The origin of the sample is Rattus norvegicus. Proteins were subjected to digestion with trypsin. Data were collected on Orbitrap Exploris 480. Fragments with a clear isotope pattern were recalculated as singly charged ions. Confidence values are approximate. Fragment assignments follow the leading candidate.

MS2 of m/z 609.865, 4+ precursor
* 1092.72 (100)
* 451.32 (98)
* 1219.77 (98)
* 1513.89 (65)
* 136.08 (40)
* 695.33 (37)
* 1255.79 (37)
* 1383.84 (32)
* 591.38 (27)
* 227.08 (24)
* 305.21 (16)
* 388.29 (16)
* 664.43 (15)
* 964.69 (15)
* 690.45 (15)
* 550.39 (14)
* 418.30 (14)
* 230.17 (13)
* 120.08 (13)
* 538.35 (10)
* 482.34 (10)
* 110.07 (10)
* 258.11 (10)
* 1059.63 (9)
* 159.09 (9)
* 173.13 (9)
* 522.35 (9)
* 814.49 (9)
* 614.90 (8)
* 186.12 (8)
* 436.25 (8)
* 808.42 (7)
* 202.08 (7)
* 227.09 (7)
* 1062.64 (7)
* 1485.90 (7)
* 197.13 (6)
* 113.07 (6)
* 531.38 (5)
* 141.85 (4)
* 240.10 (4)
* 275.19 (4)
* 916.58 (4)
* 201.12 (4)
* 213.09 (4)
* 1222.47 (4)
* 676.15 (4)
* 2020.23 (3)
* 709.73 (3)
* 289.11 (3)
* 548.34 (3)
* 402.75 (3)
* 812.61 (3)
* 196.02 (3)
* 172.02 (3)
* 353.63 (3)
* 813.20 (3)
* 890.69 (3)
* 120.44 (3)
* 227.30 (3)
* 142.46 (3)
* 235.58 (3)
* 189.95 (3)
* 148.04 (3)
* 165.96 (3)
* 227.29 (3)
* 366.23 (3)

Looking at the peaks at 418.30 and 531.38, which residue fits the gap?
Delta = 113.08; match: leucine or isoleucine (L/I) (residue mass 113.08).

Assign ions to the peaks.
* 136.08 = imm Y
* 305.21 = intact tag
* 418.30 = b1
* 451.32 = y1
* 482.34 = b3++
* 531.38 = b2
* 538.35 = b4-NH3++
* 550.39 = y2
* 664.43 = y3
* 1092.72 = b4
* 1255.79 = b5
* 1383.84 = b6

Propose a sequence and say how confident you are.
(tmtpro)-LLK(tmtpro)EYQELM(ox)NVK(tmtpro)
Conf.: 0.99

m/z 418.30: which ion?
The peak at m/z 418.30 is b1: the first residue (L), charge 1+.

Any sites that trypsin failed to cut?
Missed cleavages: 1; C-terminal to K3.

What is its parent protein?
Keratin, type II cytoskeletal 6A (KRT6A, P02538, Homo sapiens), residues 444 to 455 (other genes whose proteins hold it: 1).